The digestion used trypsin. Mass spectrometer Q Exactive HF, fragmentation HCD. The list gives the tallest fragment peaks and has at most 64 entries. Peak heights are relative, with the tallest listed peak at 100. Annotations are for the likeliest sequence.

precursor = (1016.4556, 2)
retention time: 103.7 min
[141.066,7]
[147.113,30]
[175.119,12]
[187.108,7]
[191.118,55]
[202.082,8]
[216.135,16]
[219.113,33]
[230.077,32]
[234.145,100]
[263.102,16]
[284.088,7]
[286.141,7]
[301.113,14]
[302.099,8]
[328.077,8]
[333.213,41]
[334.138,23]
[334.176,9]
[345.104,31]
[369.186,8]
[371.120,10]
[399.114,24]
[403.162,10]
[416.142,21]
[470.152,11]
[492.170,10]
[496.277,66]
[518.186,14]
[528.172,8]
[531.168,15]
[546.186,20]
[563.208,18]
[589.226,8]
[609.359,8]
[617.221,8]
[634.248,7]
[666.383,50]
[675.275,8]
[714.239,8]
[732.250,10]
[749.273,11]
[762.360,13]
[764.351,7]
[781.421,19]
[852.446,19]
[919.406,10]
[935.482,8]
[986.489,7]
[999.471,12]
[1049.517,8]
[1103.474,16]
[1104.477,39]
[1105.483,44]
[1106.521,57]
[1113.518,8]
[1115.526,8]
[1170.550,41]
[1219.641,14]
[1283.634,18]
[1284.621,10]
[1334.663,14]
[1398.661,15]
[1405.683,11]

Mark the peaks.
147.11 y1, 187.11 int VS, 191.12 a2, 202.08 int DN-CO, 216.14 y2-H2O, 219.11 b2, 230.08 int DN, 234.15 y2, 263.10 int FD, 286.14 int DLG, 301.11 int NDA, 302.10 int DAD, 333.21 y3, 334.14 b3, 334.18 int GLY, 345.10 int DND, 416.14 int DNDA, 492.17 int FDND, 496.28 y4, 546.19 b5-NH3, 563.21 b5, 609.36 y5, 617.22 b6-NH3, 634.25 b6, 666.38 y6, 732.25 b7-NH3, 749.27 b7, 852.45 y8, 935.48 y9-CH4SO, 999.47 y9, 1113.52 y10, 1170.55 y11, 1283.63 y12, 1334.66 y13-CH4SO, 1398.66 y13

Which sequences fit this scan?
AFDNDADLGNM[Oxidation]ADGLYVSK (confident)

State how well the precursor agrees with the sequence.
The mass error is +3.7 ppm, as the calculated m/z is 1016.4518.

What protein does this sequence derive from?
Serpin domain-containing protein (srp-7, A9Z1L1, Caenorhabditis elegans), residues 293 to 311.